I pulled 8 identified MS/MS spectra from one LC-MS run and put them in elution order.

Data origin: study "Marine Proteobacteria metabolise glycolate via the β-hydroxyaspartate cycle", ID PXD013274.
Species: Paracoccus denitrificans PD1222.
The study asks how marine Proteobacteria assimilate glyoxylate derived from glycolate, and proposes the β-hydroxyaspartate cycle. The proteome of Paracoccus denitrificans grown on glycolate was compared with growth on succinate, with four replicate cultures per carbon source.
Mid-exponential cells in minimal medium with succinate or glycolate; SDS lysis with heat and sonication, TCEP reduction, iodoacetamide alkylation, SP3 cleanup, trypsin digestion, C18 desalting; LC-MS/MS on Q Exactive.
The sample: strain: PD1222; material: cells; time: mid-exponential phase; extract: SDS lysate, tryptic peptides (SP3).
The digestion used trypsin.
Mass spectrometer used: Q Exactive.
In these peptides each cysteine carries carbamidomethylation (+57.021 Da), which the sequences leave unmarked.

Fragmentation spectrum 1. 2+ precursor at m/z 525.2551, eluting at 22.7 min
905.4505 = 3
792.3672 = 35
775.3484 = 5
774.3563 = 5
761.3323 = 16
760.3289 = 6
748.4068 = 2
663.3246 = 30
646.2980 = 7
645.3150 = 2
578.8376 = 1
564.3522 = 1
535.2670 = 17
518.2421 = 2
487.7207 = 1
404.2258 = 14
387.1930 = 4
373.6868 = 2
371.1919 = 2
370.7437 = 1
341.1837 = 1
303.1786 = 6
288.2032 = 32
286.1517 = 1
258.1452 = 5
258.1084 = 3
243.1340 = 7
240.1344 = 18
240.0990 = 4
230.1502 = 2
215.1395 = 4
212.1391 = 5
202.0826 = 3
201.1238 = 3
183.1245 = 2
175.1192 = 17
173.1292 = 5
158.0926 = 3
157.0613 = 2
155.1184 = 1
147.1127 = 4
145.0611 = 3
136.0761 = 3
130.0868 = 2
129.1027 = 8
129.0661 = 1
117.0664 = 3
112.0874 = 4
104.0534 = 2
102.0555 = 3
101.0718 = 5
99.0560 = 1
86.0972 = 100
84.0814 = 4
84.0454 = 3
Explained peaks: 175.1192 y1, 303.1786 y2, 404.2258 y3, 535.2670 y4, 663.3246 y5, 792.3672 y6, 905.4505 y7, 145.0611 b2, 258.1452 b3, 158.0926 y1-NH3, 286.1517 y2-NH3, 518.2421 y4-NH3, 645.3150 y5-H2O, 774.3563 y6-H2O, 775.3484 y6-NH3, 240.1344 b3-H2O, 117.0664 a2, 230.1502 a3, 173.1292 internal SI-CO, 201.1238 internal SI, 215.1395 internal IE-CO, 240.0990 internal EQ-H2O, 243.1340 internal IE, 258.1084 internal EQ, 371.1919 internal IEQ, 84.0454 imm. E-H2O, 86.0972 imm. L/I, 101.0718 imm. Q, 102.0555 imm. E, 104.0534 imm. M, 112.0874 imm. R-NH3
Proposed peptide: GSIEQMTQR
Reliability: very high, 99%
Also possible: none found

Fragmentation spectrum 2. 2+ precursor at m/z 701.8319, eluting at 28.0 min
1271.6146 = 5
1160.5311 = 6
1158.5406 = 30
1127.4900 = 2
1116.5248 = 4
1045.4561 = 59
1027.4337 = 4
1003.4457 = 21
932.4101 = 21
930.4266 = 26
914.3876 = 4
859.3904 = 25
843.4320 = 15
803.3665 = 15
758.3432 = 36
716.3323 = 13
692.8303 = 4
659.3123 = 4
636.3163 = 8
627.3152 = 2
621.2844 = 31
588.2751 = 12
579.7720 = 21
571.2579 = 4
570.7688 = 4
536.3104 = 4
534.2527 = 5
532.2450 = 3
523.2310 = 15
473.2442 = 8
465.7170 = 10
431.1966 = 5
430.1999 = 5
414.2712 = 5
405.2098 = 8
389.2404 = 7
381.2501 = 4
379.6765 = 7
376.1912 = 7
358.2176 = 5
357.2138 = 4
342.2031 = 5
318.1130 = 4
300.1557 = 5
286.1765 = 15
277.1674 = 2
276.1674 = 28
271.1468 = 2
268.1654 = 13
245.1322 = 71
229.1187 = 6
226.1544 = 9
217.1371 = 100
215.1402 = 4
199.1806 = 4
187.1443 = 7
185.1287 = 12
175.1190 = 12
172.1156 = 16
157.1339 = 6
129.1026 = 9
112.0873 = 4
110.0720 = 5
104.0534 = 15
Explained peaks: 175.1190 y1, 276.1674 y2, 405.2098 y3, 534.2527 y4, 621.2844 y5, 758.3432 y6, 379.6765 y6^2, 859.3904 y7, 430.1999 y7^2, 930.4266 y8, 465.7170 y8^2, 1045.4561 y9, 523.2310 y9^2, 1158.5406 y10, 579.7720 y10^2, 1271.6146 y11, 636.3163 y11^2, 245.1322 b2, 358.2176 b3, 473.2442 b4, 570.7688 y10-H2O^2, 571.2579 y10-NH3^2, 627.3152 b6-H2O, 217.1371 a2, 692.8303 precursor-H2O^2, 229.1187 internal ID, 300.1557 internal IDA, 342.2031 internal LID, 104.0534 imm. M, 110.0720 imm. H, 112.0873 imm. R-NH3
Proposed peptide: MLIDATHSEETR
Reliability: high, 90%
Also possible: none found

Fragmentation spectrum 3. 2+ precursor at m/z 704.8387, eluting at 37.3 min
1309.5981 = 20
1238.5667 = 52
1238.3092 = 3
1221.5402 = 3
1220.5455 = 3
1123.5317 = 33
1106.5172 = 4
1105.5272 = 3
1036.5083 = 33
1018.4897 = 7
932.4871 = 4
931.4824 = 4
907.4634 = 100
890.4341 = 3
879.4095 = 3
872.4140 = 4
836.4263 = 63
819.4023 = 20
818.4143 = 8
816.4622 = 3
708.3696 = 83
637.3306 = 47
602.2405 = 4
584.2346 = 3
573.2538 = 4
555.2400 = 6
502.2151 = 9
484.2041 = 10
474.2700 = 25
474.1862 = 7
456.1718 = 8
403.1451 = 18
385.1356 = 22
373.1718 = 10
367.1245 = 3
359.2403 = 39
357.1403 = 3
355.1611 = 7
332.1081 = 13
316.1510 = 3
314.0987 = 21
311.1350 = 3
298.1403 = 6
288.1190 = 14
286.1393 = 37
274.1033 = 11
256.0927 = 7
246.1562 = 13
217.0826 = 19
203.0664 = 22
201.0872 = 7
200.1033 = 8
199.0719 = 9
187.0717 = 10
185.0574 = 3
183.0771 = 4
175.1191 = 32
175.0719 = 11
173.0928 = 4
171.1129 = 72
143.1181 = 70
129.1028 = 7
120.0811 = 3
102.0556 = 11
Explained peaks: 175.1191 y1, 246.1562 y2, 359.2403 y3, 474.2700 y4, 637.3306 y5, 708.3696 y6, 836.4263 y7, 907.4634 y8, 1036.5083 y9, 1123.5317 y10, 1238.5667 y11, 1309.5981 y12, 171.1129 b2, 286.1393 b3, 373.1718 b4, 502.2151 b5, 573.2538 b6, 818.4143 y7-H2O, 819.4023 y7-NH3, 890.4341 y8-NH3, 1018.4897 y9-H2O, 1105.5272 y10-H2O, 1106.5172 y10-NH3, 1220.5455 y11-H2O, 1221.5402 y11-NH3, 355.1611 b4-H2O, 484.2041 b5-H2O, 555.2400 b6-H2O, 143.1181 a2, 173.0928 internal EA-CO, 175.0719 internal DS-CO, 183.0771 internal EA-H2O, 185.0574 internal DS-H2O, 187.0717 internal AD, 199.0719 internal SE-H2O, 200.1033 internal AQ, 201.0872 internal EA, 203.0664 internal DS, 217.0826 internal SE, 256.0927 internal ADS-H2O, 274.1033 internal ADS, 288.1190 internal SEA, 314.0987 internal DSE-H2O, 332.1081 internal DSE, 403.1451 internal ADSE, 102.0556 imm. E
Proposed peptide: VADSEAQAYDLAR
Reliability: very high, 99%
Also possible: none found

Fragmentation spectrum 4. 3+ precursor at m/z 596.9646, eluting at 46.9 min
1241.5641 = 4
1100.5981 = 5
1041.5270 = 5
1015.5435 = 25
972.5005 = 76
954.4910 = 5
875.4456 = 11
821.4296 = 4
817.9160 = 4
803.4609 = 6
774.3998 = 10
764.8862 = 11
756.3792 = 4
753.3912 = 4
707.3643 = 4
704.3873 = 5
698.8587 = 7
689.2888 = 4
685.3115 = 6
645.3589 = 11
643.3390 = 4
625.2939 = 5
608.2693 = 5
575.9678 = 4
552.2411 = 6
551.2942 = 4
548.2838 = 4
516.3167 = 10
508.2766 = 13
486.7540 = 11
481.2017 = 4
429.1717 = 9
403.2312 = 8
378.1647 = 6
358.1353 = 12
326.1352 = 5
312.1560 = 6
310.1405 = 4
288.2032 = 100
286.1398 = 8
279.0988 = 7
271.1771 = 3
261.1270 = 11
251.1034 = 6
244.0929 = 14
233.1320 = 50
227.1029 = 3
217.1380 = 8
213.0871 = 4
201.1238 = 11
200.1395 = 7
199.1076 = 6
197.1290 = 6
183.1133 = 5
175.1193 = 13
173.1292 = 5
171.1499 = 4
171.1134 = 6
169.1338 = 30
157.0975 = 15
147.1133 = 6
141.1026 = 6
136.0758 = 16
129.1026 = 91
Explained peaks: 175.1193 y1, 288.2032 y2, 403.2312 y3, 516.3167 y4, 645.3589 y5, 774.3998 y6, 875.4456 y7, 972.5005 y8, 486.7540 y8^2, 1100.5981 y9, 643.3390 y11^2, 707.3643 y12^2, 764.8862 y13^2, 821.4296 y14^2, 261.1270 b2, 689.2888 b6, 271.1771 y2-NH3, 756.3792 y6-H2O, 954.4910 y8-H2O, 698.8587 y12-NH3^2, 197.1290 b2-CH4SO, 312.1560 b3-CH4SO, 625.2939 b6-CH4SO, 753.3912 b7-CH4SO, 685.3115 b12-NH3^2, 233.1320 a2, 171.1134 internal PT-CO, 199.1076 internal PT, 200.1395 internal AK, 244.0929 internal DQ, 358.1353 internal DQN, 429.1717 internal DQNA
Proposed peptide: M[Oxidation]LDQNAKPTEEIDLR
Reliability: very high, 99%
Also possible: none found

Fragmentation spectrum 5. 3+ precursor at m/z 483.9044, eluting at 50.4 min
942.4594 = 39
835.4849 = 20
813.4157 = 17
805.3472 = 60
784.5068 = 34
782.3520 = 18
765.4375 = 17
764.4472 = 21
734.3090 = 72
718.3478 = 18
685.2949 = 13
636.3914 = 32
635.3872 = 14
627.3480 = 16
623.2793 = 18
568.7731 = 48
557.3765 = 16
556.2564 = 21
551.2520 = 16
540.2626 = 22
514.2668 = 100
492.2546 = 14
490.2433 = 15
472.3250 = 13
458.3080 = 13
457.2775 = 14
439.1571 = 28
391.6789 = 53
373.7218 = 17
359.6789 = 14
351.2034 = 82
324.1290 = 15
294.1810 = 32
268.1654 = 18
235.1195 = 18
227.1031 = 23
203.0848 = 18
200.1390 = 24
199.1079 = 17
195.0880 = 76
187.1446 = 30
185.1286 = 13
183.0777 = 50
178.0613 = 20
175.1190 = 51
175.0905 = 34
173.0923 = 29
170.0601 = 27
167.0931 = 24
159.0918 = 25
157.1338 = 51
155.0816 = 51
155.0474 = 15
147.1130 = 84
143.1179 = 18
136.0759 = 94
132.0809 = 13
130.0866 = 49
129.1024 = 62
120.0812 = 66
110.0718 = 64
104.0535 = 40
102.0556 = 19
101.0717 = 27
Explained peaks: 147.1130 y1, 294.1810 y2, 351.2034 y3, 514.2668 y4, 627.3480 y5, 813.4157 y7, 942.4594 y8, 540.2626 y9^2, 568.7731 y10^2, 129.1024 y1-H2O, 130.0866 y1-NH3, 183.0777 b2-H2O, 490.2433 b5-H2O, 734.3090 b7-H2O, 805.3472 b8-H2O, 102.0556 a1, 173.0923 a2, 157.1338 internal AI-CO, 167.0931 internal GH-CO, 185.1286 internal AI, 195.0880 internal GH, 324.1290 internal GHE, 439.1571 internal GHED, 110.0718 imm. H, 120.0812 imm. F, 136.0759 imm. Y
Proposed peptide: EAIGHEDALYGFK
Reliability: very high, 99%
Also possible: none found

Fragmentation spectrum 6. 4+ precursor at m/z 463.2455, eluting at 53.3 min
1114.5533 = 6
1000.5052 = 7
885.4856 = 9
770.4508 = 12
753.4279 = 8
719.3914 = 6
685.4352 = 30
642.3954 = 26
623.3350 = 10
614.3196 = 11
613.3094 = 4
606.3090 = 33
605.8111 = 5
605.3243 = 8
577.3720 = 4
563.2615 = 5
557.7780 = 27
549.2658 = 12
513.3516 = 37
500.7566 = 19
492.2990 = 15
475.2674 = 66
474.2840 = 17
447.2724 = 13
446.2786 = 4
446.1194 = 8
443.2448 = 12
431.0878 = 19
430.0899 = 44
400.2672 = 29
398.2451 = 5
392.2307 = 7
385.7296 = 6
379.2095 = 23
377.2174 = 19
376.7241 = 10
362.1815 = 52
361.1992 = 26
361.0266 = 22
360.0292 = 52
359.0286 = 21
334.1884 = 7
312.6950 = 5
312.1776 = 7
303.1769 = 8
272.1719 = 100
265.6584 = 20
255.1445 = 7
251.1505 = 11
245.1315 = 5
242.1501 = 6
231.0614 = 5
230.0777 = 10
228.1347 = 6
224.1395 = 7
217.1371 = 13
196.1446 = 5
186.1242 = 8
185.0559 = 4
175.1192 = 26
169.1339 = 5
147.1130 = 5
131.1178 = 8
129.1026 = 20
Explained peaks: 175.1192 y1, 272.1719 y2, 400.2672 y3, 513.3516 y4, 642.3954 y5, 770.4508 y6, 385.7296 y6^2, 885.4856 y7, 443.2448 y7^2, 1000.5052 y8, 500.7566 y8^2, 1114.5533 y9, 557.7780 y9^2, 614.3196 y10^2, 242.1501 b2, 379.2095 b3, 492.2990 b4, 623.3350 b5, 255.1445 y2-NH3, 312.6950 y5-H2O^2, 753.4279 y6-NH3, 376.7241 y6-H2O^2, 377.2174 y6-NH3^2, 549.2658 y9-NH3^2, 605.8111 y10-NH3^2, 224.1395 b2-H2O, 361.1992 b3-H2O, 362.1815 b3-NH3, 474.2840 b4-H2O, 475.2674 b4-NH3, 605.3243 b5-H2O, 606.3090 b5-NH3, 719.3914 b6-NH3, 217.1371 internal LM-CO, 228.1347 internal LN, 230.0777 internal ND, 231.0614 internal DD, 245.1315 internal LM, 251.1505 internal IH
Proposed peptide: QIHLMLNDDQELKPR
Reliability: very high, 99%
Also possible: none found

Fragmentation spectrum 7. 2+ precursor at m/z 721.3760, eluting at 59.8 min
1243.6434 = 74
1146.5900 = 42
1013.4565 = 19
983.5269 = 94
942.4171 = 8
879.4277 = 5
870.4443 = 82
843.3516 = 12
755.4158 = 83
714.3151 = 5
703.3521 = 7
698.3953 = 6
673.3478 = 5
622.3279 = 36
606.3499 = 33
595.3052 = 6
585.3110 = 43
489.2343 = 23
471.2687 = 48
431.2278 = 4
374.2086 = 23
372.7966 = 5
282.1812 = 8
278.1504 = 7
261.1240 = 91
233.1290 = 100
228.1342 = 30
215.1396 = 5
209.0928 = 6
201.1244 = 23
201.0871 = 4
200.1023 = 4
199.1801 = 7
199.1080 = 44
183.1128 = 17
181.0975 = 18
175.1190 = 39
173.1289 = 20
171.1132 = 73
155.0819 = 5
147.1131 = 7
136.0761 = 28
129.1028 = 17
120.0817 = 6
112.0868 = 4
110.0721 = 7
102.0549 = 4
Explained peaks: 175.1190 y1, 471.2687 y4, 585.3110 y5, 698.3953 y6, 755.4158 y7, 870.4443 y8, 983.5269 y9, 1146.5900 y10, 1243.6434 y11, 622.3279 y11^2, 199.1080 b2, 181.0975 b2-H2O, 278.1504 b3-H2O, 171.1132 a2, 200.1023 internal AQ, 228.1342 internal LN, 233.1290 internal PY-CO, 261.1240 internal PY, 374.2086 internal PYL, 489.2343 internal PYLD, 112.0868 imm. R-NH3, 136.0761 imm. Y
Proposed peptide: PTPYLDGLNPAQR
Reliability: high, 90%
Also possible: none found

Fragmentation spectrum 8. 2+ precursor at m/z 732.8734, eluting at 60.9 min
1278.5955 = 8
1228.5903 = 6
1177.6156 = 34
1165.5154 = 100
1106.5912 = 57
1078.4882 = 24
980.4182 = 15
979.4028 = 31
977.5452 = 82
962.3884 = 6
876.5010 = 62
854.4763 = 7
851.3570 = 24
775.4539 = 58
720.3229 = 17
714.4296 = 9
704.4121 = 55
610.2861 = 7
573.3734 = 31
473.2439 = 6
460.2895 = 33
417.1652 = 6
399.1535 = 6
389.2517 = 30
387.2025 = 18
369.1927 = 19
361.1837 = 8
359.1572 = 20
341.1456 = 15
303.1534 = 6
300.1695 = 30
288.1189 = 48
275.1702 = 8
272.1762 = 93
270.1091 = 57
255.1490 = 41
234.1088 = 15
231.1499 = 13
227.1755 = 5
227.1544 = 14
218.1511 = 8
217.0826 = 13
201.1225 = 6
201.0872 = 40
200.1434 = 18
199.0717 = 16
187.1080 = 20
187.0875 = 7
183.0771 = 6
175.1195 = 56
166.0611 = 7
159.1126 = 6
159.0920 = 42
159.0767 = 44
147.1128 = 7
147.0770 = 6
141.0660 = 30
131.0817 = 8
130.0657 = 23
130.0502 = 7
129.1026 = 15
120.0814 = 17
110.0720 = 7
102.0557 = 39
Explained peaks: 175.1195 y1, 389.2517 y3, 460.2895 y4, 573.3734 y5, 704.4121 y6, 775.4539 y7, 876.5010 y8, 977.5452 y9, 1106.5912 y10, 159.0767 b2, 288.1189 b3, 359.1572 b4, 141.0660 b2-H2O, 270.1091 b3-H2O, 341.1456 b4-H2O, 131.0817 a2, 183.0771 internal EA-H2O, 199.0717 internal SE-H2O, 201.0872 internal EA, 217.0826 internal SE, 417.1652 internal SEAE, 102.0557 imm. E
Proposed peptide: ASEAETTAMIATIR
Reliability: very high, 99%
Also possible: none found
Probably co-isolated: WLSVQMTEEGER, charge 2, m/z 732.84; its peaks: 300.1695 b2, 361.1837 y3, 387.2025 b3, 720.3229 y6, 851.3570 y7, 1078.4882 y9, 1165.5154 y10, 1278.5955 y11